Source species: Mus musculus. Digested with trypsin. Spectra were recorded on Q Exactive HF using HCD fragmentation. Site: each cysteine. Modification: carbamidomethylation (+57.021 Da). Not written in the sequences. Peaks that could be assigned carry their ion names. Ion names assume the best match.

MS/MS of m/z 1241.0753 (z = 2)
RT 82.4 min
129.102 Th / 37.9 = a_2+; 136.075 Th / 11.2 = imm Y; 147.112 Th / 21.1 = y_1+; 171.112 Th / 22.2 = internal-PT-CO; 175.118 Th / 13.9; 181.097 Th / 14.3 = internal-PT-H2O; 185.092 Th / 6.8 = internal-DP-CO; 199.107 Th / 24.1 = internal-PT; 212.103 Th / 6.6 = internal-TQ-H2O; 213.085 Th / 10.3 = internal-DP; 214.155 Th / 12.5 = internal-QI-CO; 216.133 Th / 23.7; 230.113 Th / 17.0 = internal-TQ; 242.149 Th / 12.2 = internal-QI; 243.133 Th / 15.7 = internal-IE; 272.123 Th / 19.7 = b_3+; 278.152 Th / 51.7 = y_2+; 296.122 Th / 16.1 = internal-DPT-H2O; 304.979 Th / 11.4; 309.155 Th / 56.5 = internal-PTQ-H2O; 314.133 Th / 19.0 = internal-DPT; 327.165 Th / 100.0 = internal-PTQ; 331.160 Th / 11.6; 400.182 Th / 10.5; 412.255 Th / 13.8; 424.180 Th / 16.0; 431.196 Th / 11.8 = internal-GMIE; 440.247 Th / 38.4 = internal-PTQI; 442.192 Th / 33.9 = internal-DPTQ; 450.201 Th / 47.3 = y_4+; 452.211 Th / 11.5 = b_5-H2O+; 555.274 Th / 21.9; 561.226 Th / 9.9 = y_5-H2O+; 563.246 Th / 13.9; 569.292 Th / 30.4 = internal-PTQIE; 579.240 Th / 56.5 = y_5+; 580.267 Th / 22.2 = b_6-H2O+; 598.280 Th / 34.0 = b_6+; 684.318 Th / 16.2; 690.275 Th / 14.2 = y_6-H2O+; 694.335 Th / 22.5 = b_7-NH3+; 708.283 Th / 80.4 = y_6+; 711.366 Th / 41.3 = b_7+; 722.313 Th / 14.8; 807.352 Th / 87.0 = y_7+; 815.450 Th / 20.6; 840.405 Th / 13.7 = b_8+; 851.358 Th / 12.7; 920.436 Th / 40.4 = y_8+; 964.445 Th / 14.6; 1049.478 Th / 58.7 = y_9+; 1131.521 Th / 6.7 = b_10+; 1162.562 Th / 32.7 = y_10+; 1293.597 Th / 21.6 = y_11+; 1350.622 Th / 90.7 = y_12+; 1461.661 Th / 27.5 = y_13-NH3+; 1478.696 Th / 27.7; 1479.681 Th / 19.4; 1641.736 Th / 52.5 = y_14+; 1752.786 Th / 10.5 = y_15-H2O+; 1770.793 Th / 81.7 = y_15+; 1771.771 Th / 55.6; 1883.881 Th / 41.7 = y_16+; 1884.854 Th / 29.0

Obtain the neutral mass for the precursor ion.
The m/z less the proton mass (1.00728), all multiplied by 2, is 2480.136 Da.

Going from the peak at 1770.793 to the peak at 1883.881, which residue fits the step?
Measured gap 113.088 versus residue mass 113.084: a match to leucine or isoleucine (L/I).

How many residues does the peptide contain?
22 residues.

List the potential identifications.
GVDPTQIEYQGMIEIVEEGDMK, probability 0.99

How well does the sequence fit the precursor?
From the calculated m/z, 1241.0798, an error of -3.6 ppm follows.

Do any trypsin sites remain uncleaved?
Zero missed sites.